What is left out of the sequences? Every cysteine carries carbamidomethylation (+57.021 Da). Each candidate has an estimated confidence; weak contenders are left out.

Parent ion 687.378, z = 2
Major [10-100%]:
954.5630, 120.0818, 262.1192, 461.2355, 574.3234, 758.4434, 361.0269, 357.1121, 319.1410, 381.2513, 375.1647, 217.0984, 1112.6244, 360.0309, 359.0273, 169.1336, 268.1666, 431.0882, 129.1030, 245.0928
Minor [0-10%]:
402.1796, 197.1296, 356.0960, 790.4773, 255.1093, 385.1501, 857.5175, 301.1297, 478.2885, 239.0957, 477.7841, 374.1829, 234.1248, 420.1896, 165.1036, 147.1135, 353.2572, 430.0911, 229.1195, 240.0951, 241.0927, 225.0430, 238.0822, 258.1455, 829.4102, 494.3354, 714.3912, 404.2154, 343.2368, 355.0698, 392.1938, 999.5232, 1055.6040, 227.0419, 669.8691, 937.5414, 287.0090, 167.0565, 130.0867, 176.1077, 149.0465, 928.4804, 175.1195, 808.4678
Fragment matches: [(954.5630, "y9"), (120.0818, "F immonium"), (262.1192, "b2"), (461.2355, "y4"), (574.3234, "y5"), (758.4434, "y7"), (319.1410, "b3"), (381.2513, "int. PVAI"), (1112.6244, "y11"), (169.1336, "int. PV-CO"), (268.1666, "int. PVA"), (129.1030, "y1-H2O"), (245.0928, "b2-NH3"), (402.1796, "b4-H2O"), (197.1296, "int. PV"), (857.5175, "y8"), (301.1297, "b3-H2O"), (478.2885, "y9^2 iso1"), (477.7841, "y9^2"), (234.1248, "a2"), (420.1896, "b4"), (147.1135, "y1"), (258.1455, "y2-H2O"), (494.3354, "int. PVAII"), (404.2154, "y3"), (392.1938, "a4"), (1055.6040, "y10"), (937.5414, "y9-NH3"), (130.0867, "y1-NH3")]
Plausible peptides:
* FNGTPVAIIGQEK, probability 99%
Chemical formula: C62H100N16O19 | Bond coverage: 9 of 12 | Protein: Acetyl-coenzyme A carboxylase carboxyl transferase subunit alpha (accA, Q57AM5) | Protein's organism: Brucella abortus

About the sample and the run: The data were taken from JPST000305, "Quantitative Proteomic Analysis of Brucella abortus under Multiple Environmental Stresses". The sample was prepared from Brucella abortus. Sample conditions: strain: 104-M; material: cells. The sample was digested using trypsin. The spectra were recorded on Q Exactive.